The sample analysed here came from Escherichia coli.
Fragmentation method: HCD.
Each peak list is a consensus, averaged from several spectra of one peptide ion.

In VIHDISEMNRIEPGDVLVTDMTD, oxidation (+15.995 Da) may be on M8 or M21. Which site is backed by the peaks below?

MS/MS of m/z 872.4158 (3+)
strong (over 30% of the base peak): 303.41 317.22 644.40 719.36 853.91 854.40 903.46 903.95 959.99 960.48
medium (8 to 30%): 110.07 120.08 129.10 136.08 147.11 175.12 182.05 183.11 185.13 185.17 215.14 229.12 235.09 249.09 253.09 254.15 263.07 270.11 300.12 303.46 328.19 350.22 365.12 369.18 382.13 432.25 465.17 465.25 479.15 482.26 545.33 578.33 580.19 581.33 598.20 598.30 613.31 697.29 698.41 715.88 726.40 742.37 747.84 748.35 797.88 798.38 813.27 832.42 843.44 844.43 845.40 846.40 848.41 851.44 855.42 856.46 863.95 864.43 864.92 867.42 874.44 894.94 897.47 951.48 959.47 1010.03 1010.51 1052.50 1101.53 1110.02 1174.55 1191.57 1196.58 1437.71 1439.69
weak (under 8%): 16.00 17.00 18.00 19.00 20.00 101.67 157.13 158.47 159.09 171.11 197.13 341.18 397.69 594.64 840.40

Putting the modification on M21 matches b15++ at 853.91, b16++ at 903.46 and b17++ at 959.99; putting it on M8 does not. The modification is assigned to M21: VIHDISEMNRIEPGDVLVTDM[Oxidation]TD.

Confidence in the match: 99%
Peak labels: 235.09 [y2] | 382.13 [y3] | 598.20 [y5] | 350.22 [b3] | 465.25 [b4] | 578.33 [b5] | 598.30 [b10++] | 1437.71 [b12] | 719.36 [b12++] | 853.91 [b15++] | 903.46 [b16++] | 959.99 [b17++] | 479.15 [y4-H2O] | 580.19 [y5-H2O] | 845.40 [b15-NH3++] | 894.94 [b16-NH3++] | 951.48 [b17-NH3++] | 185.17 [a2] | 270.11 [int. PGD] | 328.19 [int. DVL] | 369.18 [int. PGDV] | 465.17 [int. TDM[Oxidation]T] | 482.26 [int. PGDVL] | 581.33 [int. PGDVLV] | 110.07 [imm. H] | 854.40 [b15++ 13C] | 960.48 [b17++ 13C]